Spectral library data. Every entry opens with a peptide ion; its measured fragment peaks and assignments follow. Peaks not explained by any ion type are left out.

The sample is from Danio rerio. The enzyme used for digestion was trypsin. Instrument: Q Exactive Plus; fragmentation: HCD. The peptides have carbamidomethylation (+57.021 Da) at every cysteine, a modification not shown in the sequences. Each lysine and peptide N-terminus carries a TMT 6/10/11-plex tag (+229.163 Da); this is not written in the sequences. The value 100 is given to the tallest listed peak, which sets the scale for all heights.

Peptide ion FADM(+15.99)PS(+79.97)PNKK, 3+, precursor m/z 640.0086
(230.169; 50) <cleaved tag>;
(349.242; 8) <a1>;
(376.274; 25) <y1>;
(472.816; 90) <y4++>;
(507.327; 8) <y5-H3PO4++>;
(535.305; 9) <a3>;
(555.854; 10) <y6-H3PO4++>;
(563.300; 40) <b3>;
(607.347; 100) <parent-H3PO4+++>;
(618.674; 24) <parent-CH4SO+++>;
(876.409; 10) <b6-H3PO4>
Chance of being right: 0.99

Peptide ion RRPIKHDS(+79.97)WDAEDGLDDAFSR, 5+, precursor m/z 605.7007
(120.080; 37) <imm F>;
(175.118; 32) <y1>;
(230.169; 13) <cleaved tag>;
(231.060; 20) <internal DD>;
(245.123; 16) <y2-NH3>;
(262.149; 52) <y2>;
(302.096; 11) <internal EDG>;
(409.217; 100) <y3>;
(454.620; 45) <b7+++>;
(480.254; 90) <y4>;
(595.280; 70) <y5>;
(610.654; 20) <b10+++>;
(681.426; 28) <b7++>;
(692.295; 17) <y6-H2O>;
(710.306; 98) <y6>;
(715.688; 15) <b13+++>;
(734.695; 50) <b14+++>
Chance of being right: 0.99